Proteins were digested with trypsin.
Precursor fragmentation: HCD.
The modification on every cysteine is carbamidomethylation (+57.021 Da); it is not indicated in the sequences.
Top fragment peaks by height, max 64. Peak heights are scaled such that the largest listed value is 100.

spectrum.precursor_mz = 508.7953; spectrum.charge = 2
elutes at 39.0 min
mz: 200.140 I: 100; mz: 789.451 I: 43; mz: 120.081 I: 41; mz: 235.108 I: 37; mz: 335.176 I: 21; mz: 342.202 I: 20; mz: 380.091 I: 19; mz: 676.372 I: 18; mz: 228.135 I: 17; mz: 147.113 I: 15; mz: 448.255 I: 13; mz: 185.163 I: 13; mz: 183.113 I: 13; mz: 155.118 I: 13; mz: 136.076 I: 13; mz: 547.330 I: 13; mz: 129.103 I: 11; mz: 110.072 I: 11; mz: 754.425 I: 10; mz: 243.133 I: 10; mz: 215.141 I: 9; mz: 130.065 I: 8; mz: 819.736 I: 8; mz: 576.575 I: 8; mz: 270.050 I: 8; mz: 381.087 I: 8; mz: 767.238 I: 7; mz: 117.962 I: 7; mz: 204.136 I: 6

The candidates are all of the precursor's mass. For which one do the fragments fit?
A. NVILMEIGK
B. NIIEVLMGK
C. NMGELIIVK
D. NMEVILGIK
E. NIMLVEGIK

Best fit: B
Matching the b and y ions to the spectrum gives 2 for A, 8 for B, 1 for C, 1 for D and 3 for E.

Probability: 99%
Peak annotations: 147.113 y1+ | 204.136 y2+ | 335.176 y3+ | 448.255 y4+ | 547.330 y5+ | 676.372 y6+ | 789.451 y7+ | 228.135 b2+ | 129.103 y1-H2O+ | 200.140 a2+ | 215.141 int(IE-CO) | 243.133 int(IE) | 342.202 int(IEV)